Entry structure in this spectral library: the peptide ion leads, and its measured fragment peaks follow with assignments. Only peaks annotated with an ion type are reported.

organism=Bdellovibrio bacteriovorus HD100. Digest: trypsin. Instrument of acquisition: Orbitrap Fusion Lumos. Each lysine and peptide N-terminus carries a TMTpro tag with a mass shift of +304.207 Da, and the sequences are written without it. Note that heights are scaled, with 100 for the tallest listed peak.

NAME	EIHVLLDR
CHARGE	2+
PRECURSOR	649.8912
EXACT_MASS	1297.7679
175.118, 100 "y_1"; 305.214, 23 "tag ion"; 392.237, 50 "b_4 2+"; 403.231, 14 "y_3"; 434.256, 32 "b_1"; 448.779, 24 "b_5 2+"
547.340, 35 "b_2"; 562.835, 16 "b_7 2+"; 640.884, 23 "precursor-H2O 2+"; 684.399, 48 "b_3"; 752.440, 19 "y_6"; 783.466, 33 "b_4"
865.522, 41 "y_7"; 896.550, 19 "b_5"; 1124.657, 42 "b_7"
END
Certainty: 0.85
Other possibilities: EIHVILDR - 0.10

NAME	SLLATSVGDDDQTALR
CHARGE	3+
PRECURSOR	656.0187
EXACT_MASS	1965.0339
175.119, 8 "y_1"; 288.203, 4 "y_2"; 359.240, 5 "y_3"; 392.246, 12 "b_1"; 460.287, 8 "y_4"; 477.335, 4 "a_2"
487.320, 4 "b_2-H2O"; 505.330, 58 "b_2"; 571.319, 5 "y_5-NH3"; 588.345, 24 "y_5"; 590.419, 6 "a_3"; 618.414, 85 "b_3"
689.451, 44 "b_4"; 703.372, 17 "y_6"; 772.488, 10 "b_5-H2O"; 790.499, 8 "b_5"; 818.399, 21 "y_7"; 859.520, 25 "b_6-H2O"
877.530, 8 "b_6"; 933.426, 19 "y_8"; 972.437, 5 "y_9-H2O"; 973.427, 3 "y_9-NH3"; 990.447, 100 "y_9"; 1089.515, 16 "y_10"
1176.547, 10 "y_11"; 1277.591, 3 "y_12"
END
Certainty: 0.99